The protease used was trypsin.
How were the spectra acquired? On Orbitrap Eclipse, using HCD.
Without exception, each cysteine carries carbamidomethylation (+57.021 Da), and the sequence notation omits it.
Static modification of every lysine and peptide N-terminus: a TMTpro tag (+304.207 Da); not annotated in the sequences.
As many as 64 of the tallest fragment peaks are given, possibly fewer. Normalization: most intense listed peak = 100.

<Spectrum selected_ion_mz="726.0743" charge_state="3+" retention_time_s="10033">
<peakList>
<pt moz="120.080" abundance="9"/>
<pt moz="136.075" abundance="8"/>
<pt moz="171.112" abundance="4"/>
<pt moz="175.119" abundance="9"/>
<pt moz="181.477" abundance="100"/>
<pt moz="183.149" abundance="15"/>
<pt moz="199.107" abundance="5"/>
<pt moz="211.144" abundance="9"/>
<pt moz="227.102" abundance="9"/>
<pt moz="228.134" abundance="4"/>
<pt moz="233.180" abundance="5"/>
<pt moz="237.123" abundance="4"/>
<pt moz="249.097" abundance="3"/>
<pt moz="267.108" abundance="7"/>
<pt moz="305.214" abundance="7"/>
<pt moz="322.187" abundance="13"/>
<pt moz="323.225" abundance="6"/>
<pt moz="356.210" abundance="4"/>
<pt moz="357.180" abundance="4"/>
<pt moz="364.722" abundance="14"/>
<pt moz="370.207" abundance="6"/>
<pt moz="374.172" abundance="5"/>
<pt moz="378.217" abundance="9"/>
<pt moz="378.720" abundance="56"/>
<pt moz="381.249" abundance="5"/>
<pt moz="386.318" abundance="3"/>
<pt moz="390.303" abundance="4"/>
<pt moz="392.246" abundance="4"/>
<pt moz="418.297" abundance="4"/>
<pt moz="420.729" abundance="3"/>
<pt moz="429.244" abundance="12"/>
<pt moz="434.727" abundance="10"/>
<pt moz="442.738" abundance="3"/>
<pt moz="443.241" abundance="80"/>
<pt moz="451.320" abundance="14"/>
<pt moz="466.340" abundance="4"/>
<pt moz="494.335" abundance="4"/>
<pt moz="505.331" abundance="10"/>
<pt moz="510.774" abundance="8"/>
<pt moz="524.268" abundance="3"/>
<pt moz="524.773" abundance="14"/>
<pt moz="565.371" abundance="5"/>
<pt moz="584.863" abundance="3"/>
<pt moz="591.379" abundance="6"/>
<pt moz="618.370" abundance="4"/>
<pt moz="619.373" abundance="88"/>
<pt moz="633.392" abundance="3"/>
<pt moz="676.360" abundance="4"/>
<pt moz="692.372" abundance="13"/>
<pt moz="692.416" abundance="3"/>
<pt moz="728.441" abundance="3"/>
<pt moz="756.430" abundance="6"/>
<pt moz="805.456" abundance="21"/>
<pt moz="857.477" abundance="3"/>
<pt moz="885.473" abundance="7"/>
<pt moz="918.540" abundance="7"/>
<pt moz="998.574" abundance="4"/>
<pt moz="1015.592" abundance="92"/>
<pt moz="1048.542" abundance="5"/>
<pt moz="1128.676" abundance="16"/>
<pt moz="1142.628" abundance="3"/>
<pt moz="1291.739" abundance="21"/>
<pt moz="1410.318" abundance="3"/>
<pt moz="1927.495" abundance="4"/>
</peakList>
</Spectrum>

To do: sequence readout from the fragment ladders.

Precursor (3+) at m/z 726.0743: neutral mass 2175.201 Da.

y series, C-terminal end first, starting from the mass of water plus a proton (19.018):
y1 175.119: +156.101 = R
y2 322.187: +147.068 = F
y 692.372: +370.185 = an unread stretch
y 805.456: +113.084 = L/I
y 918.540: +113.084 = L/I
y 1015.592: +97.052 = P
y 1128.676: +113.084 = L/I
y 1291.739: +163.063 = Y
MH+ - last y ion: 884.47 = an unread stretch

In the b series, reading runs from the N-terminus and begins at a proton (1.007):
b1 392.246: +391.239 = S with the terminal +304.21
b2 505.331: +113.085 = L/I
b3 619.373: +114.042 = N
b4 756.430: +137.057 = H
b5 885.473: +129.043 = E
b6 1048.542: +163.069 = Y

Together the steps give SLNHEYLPLL<gap 370.185>FR, with each open stretch written as its mass. Leu and Ile weigh the same, so both are written L.

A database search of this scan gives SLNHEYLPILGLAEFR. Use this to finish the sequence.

GLAE accounts for the 370.185 gap (calc. 370.185).
The whole peptide comes to 2175.201 Da, against 2175.201 measured.

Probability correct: 0.99
Peaks accounted for: [(1015.592, "y9"), (619.373, "b3"), (443.241, "b5++"), (378.720, "b4++"), (805.456, "y7"), (1291.739, "y11"), (1128.676, "y10"), (183.149, "int LP-CO"), (524.773, "b6++"), (322.187, "y2"), (692.372, "y6"), (434.727, "b5-NH3++"), (505.331, "b2"), (175.119, "y1"), (120.080, "imm. F"), (211.144, "int LP"), (136.075, "imm. Y"), (885.473, "b5"), (267.108, "int HE"), (305.214, "intact tag"), (918.540, "y8"), (756.430, "b4"), (591.379, "a3"), (370.207, "b4-NH3++"), (381.249, "int PILG"), (565.371, "int PILGLA"), (1048.542, "b6"), (998.574, "y9-NH3"), (392.246, "b1"), (228.134, "int LN"), (494.335, "int PILGL"), (171.112, "int LG"), (728.441, "a4"), (857.477, "a5"), (249.097, "int HE-H2O")]